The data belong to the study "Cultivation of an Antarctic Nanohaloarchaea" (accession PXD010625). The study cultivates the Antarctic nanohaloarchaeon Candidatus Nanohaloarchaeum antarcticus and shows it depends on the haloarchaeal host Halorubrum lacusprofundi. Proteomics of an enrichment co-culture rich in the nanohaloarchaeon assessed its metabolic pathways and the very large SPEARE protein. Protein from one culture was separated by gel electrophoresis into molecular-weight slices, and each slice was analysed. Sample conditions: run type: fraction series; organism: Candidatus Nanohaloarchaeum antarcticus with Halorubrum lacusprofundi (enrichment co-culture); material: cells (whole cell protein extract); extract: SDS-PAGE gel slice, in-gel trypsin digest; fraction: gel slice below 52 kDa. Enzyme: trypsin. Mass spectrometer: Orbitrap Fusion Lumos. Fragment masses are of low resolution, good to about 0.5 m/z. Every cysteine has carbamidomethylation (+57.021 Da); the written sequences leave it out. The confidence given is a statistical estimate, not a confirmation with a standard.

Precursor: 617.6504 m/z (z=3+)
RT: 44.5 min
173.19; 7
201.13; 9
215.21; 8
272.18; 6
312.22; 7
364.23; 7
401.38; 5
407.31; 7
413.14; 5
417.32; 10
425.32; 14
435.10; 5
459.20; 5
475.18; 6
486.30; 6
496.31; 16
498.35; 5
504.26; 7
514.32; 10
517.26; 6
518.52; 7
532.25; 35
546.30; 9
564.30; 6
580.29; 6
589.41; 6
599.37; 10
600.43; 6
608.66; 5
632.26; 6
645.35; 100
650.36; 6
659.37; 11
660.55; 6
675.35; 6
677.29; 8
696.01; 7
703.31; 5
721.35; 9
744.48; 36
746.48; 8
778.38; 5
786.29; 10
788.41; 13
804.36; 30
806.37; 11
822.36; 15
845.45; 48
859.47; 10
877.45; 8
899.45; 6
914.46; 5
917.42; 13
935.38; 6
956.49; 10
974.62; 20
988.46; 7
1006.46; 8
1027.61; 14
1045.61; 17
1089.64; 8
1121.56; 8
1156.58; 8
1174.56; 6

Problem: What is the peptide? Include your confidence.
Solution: ELSLAYEAETVLDRLE
Est. probability: 99%
Other contenders: none in contention

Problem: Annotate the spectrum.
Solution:
417.32	y3 +RLE
532.25	y4 +D
645.35	y5 +L
744.48	y6 +V
845.45	y7 +T
974.62	y8 +E
1045.61	y9 +A
1174.56	y10 +E
677.29	b6
806.37	b7 +E
877.45	b8 +A
1006.46	b9 +E
956.49	y8-H2O
1027.61	y9-H2O
1156.58	y10-H2O
312.22	b3-H2O
425.32	b4-H2O
496.31	b5-H2O
659.37	b6-H2O
788.41	b7-H2O
859.47	b8-H2O
988.46	b9-H2O
215.21	a2
486.30	a5
778.38	a7
514.32	b5 or y4-H2O
660.55	b6-H2O isotope

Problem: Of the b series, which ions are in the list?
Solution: b6, b7, b8 and b9.